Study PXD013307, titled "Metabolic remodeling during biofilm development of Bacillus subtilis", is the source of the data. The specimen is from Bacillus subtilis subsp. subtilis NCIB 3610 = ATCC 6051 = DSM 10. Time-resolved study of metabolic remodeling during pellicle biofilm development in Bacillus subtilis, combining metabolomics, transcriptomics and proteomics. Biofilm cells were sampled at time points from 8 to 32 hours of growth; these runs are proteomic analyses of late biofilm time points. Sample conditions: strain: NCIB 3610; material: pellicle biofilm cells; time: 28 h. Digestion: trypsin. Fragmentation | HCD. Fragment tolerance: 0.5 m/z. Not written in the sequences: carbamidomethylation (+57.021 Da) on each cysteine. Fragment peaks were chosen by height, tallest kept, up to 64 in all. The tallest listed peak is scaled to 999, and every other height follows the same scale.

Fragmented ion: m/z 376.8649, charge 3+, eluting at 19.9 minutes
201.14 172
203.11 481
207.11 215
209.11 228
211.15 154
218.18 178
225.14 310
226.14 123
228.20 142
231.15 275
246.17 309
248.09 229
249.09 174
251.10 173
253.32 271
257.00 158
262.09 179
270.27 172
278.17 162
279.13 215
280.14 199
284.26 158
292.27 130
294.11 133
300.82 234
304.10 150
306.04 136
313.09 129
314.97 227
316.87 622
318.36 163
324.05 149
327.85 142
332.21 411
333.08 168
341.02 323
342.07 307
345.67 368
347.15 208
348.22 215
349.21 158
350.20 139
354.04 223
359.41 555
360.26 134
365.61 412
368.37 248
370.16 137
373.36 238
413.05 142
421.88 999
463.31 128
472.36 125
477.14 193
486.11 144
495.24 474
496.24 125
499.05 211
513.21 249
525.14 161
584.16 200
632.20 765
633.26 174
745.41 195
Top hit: NATPIHYNAK
ID confidence: leaning
Other possibilities: NATPLHYNAK, doubtful
The I/L forms fit the peaks equally well.
Annotation (best match):
201.14 172 unknown
203.11 481 unknown
207.11 215 unknown
209.11 228 unknown
211.15 154 unknown
218.18 178 y2
225.14 310 unknown
226.14 123 unknown
228.20 142 unknown
231.15 275 unknown
246.17 309 unknown
248.09 229 unknown
249.09 174 unknown
251.10 173 unknown
253.32 271 unknown
257.00 158 unknown
262.09 179 unknown
270.27 172 unknown
278.17 162 unknown
279.13 215 unknown
280.14 199 unknown
284.26 158 unknown
292.27 130 unknown
294.11 133 unknown
300.82 234 unknown
304.10 150 unknown
306.04 136 unknown
313.09 129 unknown
314.97 227 unknown
316.87 622 y5++
318.36 163 unknown
324.05 149 unknown
327.85 142 unknown
332.21 411 y3
333.08 168 unknown
341.02 323 unknown
342.07 307 unknown
345.67 368 unknown
347.15 208 unknown
348.22 215 unknown
349.21 158 unknown
350.20 139 unknown
354.04 223 unknown
359.41 555 unknown
360.26 134 unknown
365.61 412 unknown
368.37 248 unknown
370.16 137 unknown
373.36 238 y6++
413.05 142 unknown
421.88 999 y7++
463.31 128 unknown
472.36 125 y8++
477.14 193 unknown
486.11 144 unknown
495.24 474 y4
496.24 125 y4 M+1
499.05 211 unknown
513.21 249 unknown
525.14 161 unknown
584.16 200 unknown
632.20 765 y5
633.26 174 y5 M+1
745.41 195 y6